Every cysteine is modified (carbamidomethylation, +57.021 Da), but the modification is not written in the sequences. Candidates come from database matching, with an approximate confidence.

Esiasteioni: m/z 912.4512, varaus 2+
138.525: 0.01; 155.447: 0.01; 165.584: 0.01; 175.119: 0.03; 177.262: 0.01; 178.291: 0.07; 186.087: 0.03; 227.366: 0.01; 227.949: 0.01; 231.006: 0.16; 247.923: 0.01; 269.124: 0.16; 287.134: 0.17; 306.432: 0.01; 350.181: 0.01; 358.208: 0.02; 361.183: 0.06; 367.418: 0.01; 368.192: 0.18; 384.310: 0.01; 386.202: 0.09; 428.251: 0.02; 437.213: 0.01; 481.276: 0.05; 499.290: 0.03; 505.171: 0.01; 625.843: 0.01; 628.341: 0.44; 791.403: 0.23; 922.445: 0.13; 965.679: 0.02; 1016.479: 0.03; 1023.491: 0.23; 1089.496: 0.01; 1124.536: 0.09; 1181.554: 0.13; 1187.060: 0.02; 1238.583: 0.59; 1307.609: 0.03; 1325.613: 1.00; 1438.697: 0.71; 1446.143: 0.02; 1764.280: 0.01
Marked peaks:
175.119	y1 +R
361.183	y3 +AD
628.341	y6 +PGI
791.403	y7 +Y
922.445	y8 +M
1023.491	y9 +T
1124.536	y10 +T
1181.554	y11 +G
1238.583	y12 +G
1325.613	y13 +S
1438.697	y14 +L
186.087	b2 +AN
287.134	b3 +T
386.202	b4 +V
499.290	b5 +L
1307.609	y13-H2O
269.124	b3-H2O
368.192	b4-H2O
481.276	b5-H2O
1016.479	b11-NH3
358.208	a4
428.251	int NTVL
Putative peptide: ANTVLSGGTTMYPGIADR [0.50] / ANTVLSGGTTMYPGLADR [0.50]
Leucine and isoleucine cannot be told apart here.

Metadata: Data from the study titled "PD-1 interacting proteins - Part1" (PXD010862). Sample: Mus musculus. Experimental condition: material: CD4+ effector T cells; extract: Strep-Tactin affinity purification of PD-1 complexes. Enzymatic digestion was performed using trypsin. Mass spectrometer used: Orbitrap Fusion Lumos. Fragment m/z values are singly charged equivalents where a charge could be assigned, and as recorded otherwise.